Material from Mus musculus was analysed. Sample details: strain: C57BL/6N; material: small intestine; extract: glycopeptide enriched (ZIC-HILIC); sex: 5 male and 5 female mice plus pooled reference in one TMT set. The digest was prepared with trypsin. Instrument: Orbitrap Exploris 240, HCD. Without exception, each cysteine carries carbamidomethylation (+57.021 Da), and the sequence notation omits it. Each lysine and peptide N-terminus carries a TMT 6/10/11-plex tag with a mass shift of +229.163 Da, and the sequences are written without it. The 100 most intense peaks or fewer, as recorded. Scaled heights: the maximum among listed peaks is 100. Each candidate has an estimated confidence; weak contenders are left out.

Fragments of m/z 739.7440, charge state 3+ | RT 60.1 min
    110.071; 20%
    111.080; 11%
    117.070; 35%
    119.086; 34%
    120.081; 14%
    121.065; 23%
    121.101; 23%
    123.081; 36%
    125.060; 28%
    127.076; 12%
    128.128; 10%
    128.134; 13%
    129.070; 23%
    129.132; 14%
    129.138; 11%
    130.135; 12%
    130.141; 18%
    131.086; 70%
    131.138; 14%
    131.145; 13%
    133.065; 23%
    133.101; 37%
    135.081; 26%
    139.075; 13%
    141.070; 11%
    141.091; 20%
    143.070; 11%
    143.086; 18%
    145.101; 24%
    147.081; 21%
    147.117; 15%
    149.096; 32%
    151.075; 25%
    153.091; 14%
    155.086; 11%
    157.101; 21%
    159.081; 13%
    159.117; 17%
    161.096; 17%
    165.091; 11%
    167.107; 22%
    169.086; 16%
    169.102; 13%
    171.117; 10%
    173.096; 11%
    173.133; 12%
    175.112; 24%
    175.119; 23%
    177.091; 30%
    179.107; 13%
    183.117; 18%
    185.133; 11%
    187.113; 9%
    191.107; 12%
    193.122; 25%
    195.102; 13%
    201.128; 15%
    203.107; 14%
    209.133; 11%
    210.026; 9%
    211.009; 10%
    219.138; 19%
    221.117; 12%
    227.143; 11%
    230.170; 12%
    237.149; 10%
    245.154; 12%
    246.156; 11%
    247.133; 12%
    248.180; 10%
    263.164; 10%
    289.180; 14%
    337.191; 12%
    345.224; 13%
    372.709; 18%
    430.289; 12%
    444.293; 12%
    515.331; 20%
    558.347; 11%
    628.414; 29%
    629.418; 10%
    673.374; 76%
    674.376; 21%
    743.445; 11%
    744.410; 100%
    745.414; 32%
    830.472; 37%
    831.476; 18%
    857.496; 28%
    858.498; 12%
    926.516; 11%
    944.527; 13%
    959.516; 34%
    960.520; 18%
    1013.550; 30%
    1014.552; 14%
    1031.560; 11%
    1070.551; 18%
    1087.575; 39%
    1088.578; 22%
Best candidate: TVQDALSSVQESDIAVVAR
Chance of being right: 0.99
Modifications: only the fixed ones | Chemical formula: C91[13C]4H162N25[15N]O34 | Theoretical neutral mass: 2216.1851 Da | Intensity explained: 41% | Bond coverage: 16 of 18 | Source protein: Apolipoprotein C-III (Apoc3, P33622) | Protein positions: 42-60 | Organism: Mus musculus | Measured neutral mass: 2216.210 Da | Order taken from the database: T1-V2, V17-A18
Annotation: reporter ion = 128.13, reporter ion = 128.13, reporter ion = 129.13, reporter ion = 129.14, reporter ion = 130.14, reporter ion = 130.14, reporter ion = 131.14, reporter ion = 131.15, y1 = 175.12, cleaved tag = 230.17, y3 = 345.22, b2 = 430.29, y4 = 444.29, y5 = 515.33, b3 = 558.35, y6 = 628.41, y6 13C = 629.42, b4 = 673.37, b4 13C = 674.38, y7 = 743.45, b5 = 744.41, b5 13C = 745.41, y8 = 830.47, y8 13C = 831.48, b6 = 857.50, b6 13C = 858.50, b7-H2O = 926.52, b7 = 944.53, y9 = 959.52, y9 13C = 960.52, b8-H2O = 1013.55, b8-H2O 13C = 1014.55, b8 = 1031.56, y10-NH3 = 1070.55, y10 = 1087.58, y10 13C = 1088.58